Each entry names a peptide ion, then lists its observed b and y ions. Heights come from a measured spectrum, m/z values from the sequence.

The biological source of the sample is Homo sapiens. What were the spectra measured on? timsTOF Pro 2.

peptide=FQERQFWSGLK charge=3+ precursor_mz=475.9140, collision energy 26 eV
260.197	35	y2
317.218	30	y3
369.203	45	y6^2
404.250	48	y4
511.283	42	y8^2
511.746	25	b7^2
561.278	43	b4
575.804	57	y9^2
590.330	31	y5
639.833	100	y10^2
640.315	4	b10^2
689.337	29	b5
737.398	12	y6
836.405	18	b6
1150.600	28	y9
1166.538	7	b9

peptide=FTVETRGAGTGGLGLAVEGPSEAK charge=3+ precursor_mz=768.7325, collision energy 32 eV
347.193	23	y3
408.709	59	y8^2
531.277	30	y5
539.270	41	b11^2
567.781	43	b12^2
588.299	64	y6
624.323	43	b13^2
652.833	38	b14^2
709.375	50	b15^2
717.341	56	y7
744.894	100	b16^2
757.396	31	y17^2
794.428	47	b17^2
816.410	25	y8
862.442	30	b8
887.447	29	y9
887.460	47	b19^2
919.463	24	b9
979.003	46	y21^2
1000.531	28	y10
1020.511	4	b10
1028.537	36	y22^2
1057.552	37	y11
1077.532	26	b11
1079.542	25	b23^2
1134.554	49	b12
1247.638	20	b13
1284.679	4	y14
1417.743	11	b15
1442.749	27	y16
1488.781	14	b16

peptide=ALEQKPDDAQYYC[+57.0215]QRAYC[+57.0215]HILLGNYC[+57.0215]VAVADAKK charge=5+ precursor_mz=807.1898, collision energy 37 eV
314.171	23	b3
346.245	29	y3
351.711	29	y7^2
401.245	41	y8^2
442.230	39	b4
449.219	13	b8^2
461.272	44	y4
481.260	25	y9^2
484.738	20	b9^2
532.309	100	y5
548.767	19	b10^2
562.792	20	y10^2
570.325	31	b5
630.299	29	b11^2
631.377	91	y6
648.324	16	y12^2
702.414	95	y7
704.866	19	y13^2
761.408	11	y14^2
782.404	14	b7
801.483	83	y8
817.950	5	y15^2
886.480	23	y16^2
897.431	15	b8
961.514	15	y9
968.468	13	b9
969.444	35	b16^2
1083.545	16	y19^2
1096.527	34	b10
1124.577	2	y10
1130.991	29	b18^2
1199.521	14	b19^2
1225.625	11	y21^2
1238.620	15	y11
1256.063	12	b20^2
1295.641	5	y12
1312.605	10	b21^2
1408.725	13	y13
1422.654	18	b12
1521.809	24	y14

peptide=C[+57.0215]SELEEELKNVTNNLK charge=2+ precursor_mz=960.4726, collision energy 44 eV
377.113	36	b3
488.283	46	y4
490.197	26	b4
589.330	89	y5
748.282	100	b6
802.442	64	y7
930.537	90	y8
990.408	72	b8
1043.621	47	y9
1301.706	30	y11

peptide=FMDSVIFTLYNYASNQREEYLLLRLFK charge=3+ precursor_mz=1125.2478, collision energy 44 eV
279.116	69	b2
282.187	82	y4^2
580.244	9	b5
662.387	38	y10^2
676.450	28	y5
693.328	32	b6
789.535	43	y6
940.523	53	y15^2
1022.055	61	y16^2
1054.528	57	b9
1079.076	47	y17^2
1160.608	85	y18^2
1217.150	70	y19^2
1267.674	100	y20^2
1331.634	32	b11
1341.208	57	y21^2
1397.750	68	y22^2

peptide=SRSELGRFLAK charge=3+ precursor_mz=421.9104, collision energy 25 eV
393.714	97	b7^2
402.758	69	y7^2
460.215	87	b4
467.249	56	b8^2
510.795	64	y9^2
523.791	78	b9^2
559.309	100	b10^2
573.299	44	b5
630.321	60	b6
804.509	54	y7

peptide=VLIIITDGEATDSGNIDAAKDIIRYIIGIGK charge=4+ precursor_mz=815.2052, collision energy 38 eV
213.160	38	b2
326.244	34	b3
439.328	100	b4
487.324	22	y5
552.412	71	b5
573.374	37	y10^2
630.887	42	y11^2
653.460	31	b6
730.453	44	y13^2
823.485	47	y15^2
880.027	31	y16^2
954.551	17	b9
965.560	36	y18^2
999.523	48	b20^2
1009.076	51	y19^2
1025.588	26	b10
1032.656	25	y9
1066.589	32	y20^2
1117.113	32	y21^2
1152.632	39	y22^2
1217.153	18	y23^2
1241.662	13	b12
1245.664	35	y24^2
1353.701	38	y26^2

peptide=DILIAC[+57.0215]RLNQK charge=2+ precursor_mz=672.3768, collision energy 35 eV
229.118	49	b2
275.171	40	y2
342.202	52	b3
389.214	28	y3
455.286	29	b4
502.298	18	y4
526.324	20	b5
658.399	20	y5
818.430	58	y6
842.455	20	b7
889.467	95	y7
955.539	35	b8
1002.551	100	y8
1069.582	18	b9
1115.635	80	y9
1197.641	14	b10

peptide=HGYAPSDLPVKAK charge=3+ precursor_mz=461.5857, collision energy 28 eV
263.624	3	b5^2
328.229	23	y6^2
346.245	34	y3
358.151	41	b3
429.188	100	b4
445.313	23	y4
526.241	29	b5
542.366	59	y5
613.273	16	b6
655.450	16	y6
728.300	35	b7
770.477	18	y7
841.384	19	b8
857.509	15	y8
954.562	22	y9
1037.505	35	b10

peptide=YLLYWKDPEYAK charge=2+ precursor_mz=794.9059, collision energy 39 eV
277.155	86	b2
381.213	82	y3
390.239	60	b3
510.256	39	y4
607.309	100	y5
722.336	68	y6
739.381	65	b5
850.430	36	y7
867.476	35	b6
982.503	80	b7
1036.510	85	y8
1079.556	35	b8
1199.573	27	y9
1208.599	8	b9
1312.657	31	y10